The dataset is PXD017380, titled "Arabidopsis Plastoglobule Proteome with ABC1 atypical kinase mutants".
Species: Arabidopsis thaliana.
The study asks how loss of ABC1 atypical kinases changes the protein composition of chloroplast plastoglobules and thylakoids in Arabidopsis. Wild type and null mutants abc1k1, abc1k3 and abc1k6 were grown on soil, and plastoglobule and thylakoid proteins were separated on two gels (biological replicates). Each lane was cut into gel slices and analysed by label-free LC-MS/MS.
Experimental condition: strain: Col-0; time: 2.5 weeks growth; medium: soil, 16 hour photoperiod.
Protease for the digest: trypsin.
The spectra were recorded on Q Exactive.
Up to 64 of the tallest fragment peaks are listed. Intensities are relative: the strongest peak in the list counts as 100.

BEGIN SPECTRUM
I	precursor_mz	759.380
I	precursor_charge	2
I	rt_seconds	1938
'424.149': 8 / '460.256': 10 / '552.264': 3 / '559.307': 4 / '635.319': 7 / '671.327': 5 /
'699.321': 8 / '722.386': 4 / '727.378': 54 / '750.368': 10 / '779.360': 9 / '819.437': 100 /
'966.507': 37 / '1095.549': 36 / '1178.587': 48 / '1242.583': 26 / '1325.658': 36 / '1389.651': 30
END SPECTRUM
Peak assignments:
  460.256 y4
  722.386 y6
  819.437 y7
  966.507 y8
  1095.549 y9
  1389.651 y11
  699.321 b5
  1242.583 b10
  1178.587 y10-CH4SO
  1325.658 y11-CH4SO
  635.319 b5-CH4SO
  671.327 a5
  727.378 p-CH4SO++
  750.368 p-H2O++
Rank 1: KFM[Oxidation]EFPYVSPTR
Match confidence: 0.99
Mods: oxidation on M3; Calculated monoisotopic mass: 1516.7384 Da; Order not shown by the fragments: F2-M3, Y7-V8, S9-P10, T11-R12